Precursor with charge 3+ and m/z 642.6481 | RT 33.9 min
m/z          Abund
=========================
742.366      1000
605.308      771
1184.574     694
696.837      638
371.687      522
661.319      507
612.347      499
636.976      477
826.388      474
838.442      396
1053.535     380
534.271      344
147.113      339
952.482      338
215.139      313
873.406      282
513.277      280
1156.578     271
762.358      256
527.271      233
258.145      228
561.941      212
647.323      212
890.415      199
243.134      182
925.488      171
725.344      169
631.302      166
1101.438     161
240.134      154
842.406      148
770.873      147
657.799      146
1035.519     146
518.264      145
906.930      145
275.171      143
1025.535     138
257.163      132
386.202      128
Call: LENRVPENTMHAMQQK
Probability correct: 99%
PTMs: none
Elemental formula: C79H132N26O26S2
Calculated monoisotopic mass: 1924.9248 Da
Matched intensity: 92%
Source protein: Alpha-actinin-1 (ACTN1, P12814)
Protein's organism: Homo sapiens
Fragment annotation: 147.113: y1; 215.139: a2; 243.134: b2; 257.163: y2-H2O; 258.145: y2-NH3; 275.171: y2; 371.687: y6(2+); 386.202: y3-NH3; 513.277: b4; 518.264: b9-H2O(2+); 527.271: b9(2+); 534.271: y4; 561.941: y14(3+); 605.308: y5; 612.347: b5; 636.976: precursor-NH3(3+); 657.799: y11(2+); 661.319: b11(2+); 696.837: b12(2+); 725.344: y6-NH3; 742.366: y6; 762.358: b13(2+); 826.388: b14(2+); 838.442: b7; 842.406: y14(2+); 873.406: y7; 890.415: b15(2+); 906.930: y15(2+); 952.482: b8; 1025.535: a9; 1035.519: b9-H2O; 1053.535: b9; 1156.578: a10; 1184.574: b10

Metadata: The sample under study is from Homo sapiens. Fragmentation mode: HCD.